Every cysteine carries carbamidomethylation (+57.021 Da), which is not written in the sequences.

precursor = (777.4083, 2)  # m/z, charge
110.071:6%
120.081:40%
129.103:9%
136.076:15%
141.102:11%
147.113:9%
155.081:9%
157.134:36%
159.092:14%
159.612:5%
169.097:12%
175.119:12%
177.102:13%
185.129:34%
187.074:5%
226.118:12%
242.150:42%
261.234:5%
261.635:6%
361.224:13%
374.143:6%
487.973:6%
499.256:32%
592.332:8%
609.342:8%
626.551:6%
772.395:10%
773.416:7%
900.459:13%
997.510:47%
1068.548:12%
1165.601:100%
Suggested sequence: ALGFPAPGAYSIYAR
Probability correct: 0.99
Other contenders: none
Modifications: none; Chemical formula: C74H108N18O19; Calculated mass: 1552.8038 Da; Mass error: -1.1 ppm; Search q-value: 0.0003; Order not fixed by the main ion series: A1-L2, G8-A9, Y10-A14
Peak labels:
110.071:6% (unknown)
120.081:40% (imm(F))
129.103:9% (unknown)
136.076:15% (imm(Y))
141.102:11% (internal PA-CO)
147.113:9% (unknown)
155.081:9% (internal PG)
157.134:36% (a2)
159.092:14% (unknown)
159.612:5% (unknown)
169.097:12% (internal PA)
175.119:12% (y1)
177.102:13% (unknown)
185.129:34% (b2)
187.074:5% (unknown)
226.118:12% (internal APG)
242.150:42% (b3)
261.234:5% (unknown)
261.635:6% (unknown)
361.224:13% (unknown)
374.143:6% (unknown)
487.973:6% (unknown)
499.256:32% (y9 2+)
592.332:8% (unknown)
609.342:8% (unknown)
626.551:6% (unknown)
772.395:10% (y6)
773.416:7% (unknown)
900.459:13% (y8)
997.510:47% (y9)
1068.548:12% (y10)
1165.601:100% (y11)

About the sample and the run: Proteins were proteolysed with trypsin. MS/MS on Q Exactive, fragmentation by HCD.